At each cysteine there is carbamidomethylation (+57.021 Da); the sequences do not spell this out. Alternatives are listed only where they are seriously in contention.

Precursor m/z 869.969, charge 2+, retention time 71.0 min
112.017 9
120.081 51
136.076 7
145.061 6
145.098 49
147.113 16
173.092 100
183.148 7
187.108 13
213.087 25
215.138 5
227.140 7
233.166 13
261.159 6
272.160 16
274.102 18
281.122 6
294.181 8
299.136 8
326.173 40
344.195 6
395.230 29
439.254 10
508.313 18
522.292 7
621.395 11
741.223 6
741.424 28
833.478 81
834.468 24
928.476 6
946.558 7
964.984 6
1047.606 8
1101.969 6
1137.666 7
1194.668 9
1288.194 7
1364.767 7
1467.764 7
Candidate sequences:
- TAVSGEFTLPDILTFK: 99%
Modified residues: none
Molecular formula: C81H127N17O25
Explained intensity: 75%
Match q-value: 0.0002
Source protein: Uncharacterized protein (TPE_0893, S6A885)
Measured neutral mass: 1737.923 Da
Fragment matches:
- b2, 173.092
- y7, 833.478
- immonium F, 120.081
- a2, 145.098
- int(LPD), 326.173
- y3, 395.230
- int(PD), 213.087
- int(SGE), 274.102
- y4, 508.313
- b3, 272.160
- y1, 147.113
- int(VS), 187.108
- y5, 621.395
- int(LPDI), 439.254
- y10, 1194.668
- y9, 1047.606
- y2, 294.181
- y13, 1467.764
- y8, 946.558
- int(SG), 145.061
- int(TL), 215.138

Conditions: Recorded for this sample: organism: Treponema pedis; material: cell pellet. Proteolysis: trypsin. The data come from Q Exactive.